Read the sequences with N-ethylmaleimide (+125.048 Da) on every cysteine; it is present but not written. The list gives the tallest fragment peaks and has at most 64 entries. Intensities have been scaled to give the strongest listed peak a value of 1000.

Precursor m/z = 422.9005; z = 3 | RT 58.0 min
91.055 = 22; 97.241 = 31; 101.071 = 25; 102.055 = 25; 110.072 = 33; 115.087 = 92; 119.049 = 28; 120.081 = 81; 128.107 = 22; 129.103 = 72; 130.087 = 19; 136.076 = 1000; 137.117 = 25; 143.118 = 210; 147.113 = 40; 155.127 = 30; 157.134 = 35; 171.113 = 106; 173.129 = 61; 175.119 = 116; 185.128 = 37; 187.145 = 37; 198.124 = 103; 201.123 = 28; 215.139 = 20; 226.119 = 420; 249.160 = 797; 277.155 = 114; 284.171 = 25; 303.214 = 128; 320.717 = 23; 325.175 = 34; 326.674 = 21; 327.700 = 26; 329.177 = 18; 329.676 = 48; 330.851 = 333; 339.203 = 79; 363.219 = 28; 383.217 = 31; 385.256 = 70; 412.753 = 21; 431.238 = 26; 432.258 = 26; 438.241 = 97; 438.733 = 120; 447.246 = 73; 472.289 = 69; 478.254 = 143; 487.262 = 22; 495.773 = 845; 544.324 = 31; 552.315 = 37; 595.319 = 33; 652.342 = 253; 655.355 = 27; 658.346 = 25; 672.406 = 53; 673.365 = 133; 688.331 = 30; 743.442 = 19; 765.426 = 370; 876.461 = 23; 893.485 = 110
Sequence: YLPQLGYEKR
Chance of being right: 99%
Modified residues: none
Calculated monoisotopic mass: 1265.6768 Da
Cleavages seen: 9 of 9
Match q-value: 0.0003
Protein match: Tyrosine--tRNA ligase (TyrRS, Q9VV60)
Neutral mass: 1265.680 Da
Assigned peaks:
| m/z | ion |
|---|---|
| 101.07 | immonium Q |
| 102.06 | immonium E |
| 136.08 | immonium Y |
| 143.12 | int LG-28 |
| 171.11 | int LG |
| 175.12 | y(1) |
| 198.12 | int PQ-28 |
| 226.12 | int PQ |
| 249.16 | a(2) |
| 277.16 | b(2) |
| 303.21 | y(2) |
| 326.67 | y(5)^2 |
| 330.85 | y(8)^3 |
| 339.20 | int LPQ |
| 383.22 | y(6)^2 |
| 432.26 | y(3) |
| 438.24 | y(7)-18^2 |
| 438.73 | y(7)-17^2 |
| 447.25 | y(7)^2 |
| 487.26 | y(8)-17^2 |
| 495.77 | y(8)^2 |
| 552.32 | y(9)^2 |
| 595.32 | y(4) |
| 652.34 | y(5) |
| 688.33 | int PQLGYE |
| 765.43 | y(6) |
| 876.46 | y(7)-17 |
| 893.49 | y(7) |

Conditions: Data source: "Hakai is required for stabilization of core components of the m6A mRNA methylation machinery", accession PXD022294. In terms of species, the sample is from Drosophila melanogaster. The protease here was trypsin. Instrument: Q Exactive Plus (fragmentation by HCD).